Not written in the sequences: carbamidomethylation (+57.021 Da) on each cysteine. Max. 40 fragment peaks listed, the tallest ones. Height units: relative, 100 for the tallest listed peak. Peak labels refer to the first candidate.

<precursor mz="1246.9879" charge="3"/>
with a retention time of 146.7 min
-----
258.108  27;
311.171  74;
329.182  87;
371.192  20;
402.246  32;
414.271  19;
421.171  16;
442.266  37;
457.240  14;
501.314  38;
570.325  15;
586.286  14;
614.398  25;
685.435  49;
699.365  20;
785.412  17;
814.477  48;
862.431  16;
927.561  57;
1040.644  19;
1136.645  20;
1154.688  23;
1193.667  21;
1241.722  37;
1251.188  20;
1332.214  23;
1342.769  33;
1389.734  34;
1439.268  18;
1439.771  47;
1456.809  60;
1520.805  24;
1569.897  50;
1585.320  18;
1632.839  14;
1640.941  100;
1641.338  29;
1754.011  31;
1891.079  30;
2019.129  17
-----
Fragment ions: 402.246 [y3 +NLR] | 501.314 [y4 +V] | 614.398 [y5 +I] | 685.435 [y6 +A] | 814.477 [y7 +E] | 927.561 [y8 +I] | 1040.644 [y9 +I] | 1154.688 [y10 +N] | 1241.722 [y11 +S] | 1342.769 [y12 +T] | 1456.809 [y13 +N] | 1569.897 [y14 +L] | 1640.941 [y15 +A] | 1754.011 [y16 +I] | 1891.079 [y17 +H] | 2019.129 [y18 +Q] | 1136.645 [y21²⁺ +PGV] | 1193.667 [y23²⁺ +GG] | 1332.214 [y25²⁺ +YN] | 1389.734 [y26²⁺ +D] | 1439.268 [y27²⁺ +V] | 1520.805 [y28²⁺ +Y] | 1585.320 [y29²⁺ +E] | 329.182 [b3 +ISQ] | 442.266 [b4 +I] | 570.325 [b5 +Q] | 699.365 [b6 +E] | 862.431 [b7 +Y] | 311.171 [b3-H2O] | 414.271 [a4] | 258.108 [QE internal] | 371.192 [IQE internal] | 421.171 [QEY internal] | 457.240 [SQIQ internal] | 1439.771 [y27²⁺ 13C]
Peptide: ISQIQEYVDYNGGPGVQHIALNTSNIIEAIVNLR, 99%
Theoretical neutral mass: 3737.9377 Da
Intensity explained: 93%
Cleavages seen: 25 of 33
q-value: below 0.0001
Protein match: 4-hydroxyphenylpyruvate dioxygenase (hpda, A0A8C4GVK9)
Position in protein: 250-283

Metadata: The sample under study is from Dicentrarchus labrax. The sample: material: liver; time: 85 days of feeding. The peptides come from proteins digested with trypsin. Acquisition was done on Q Exactive.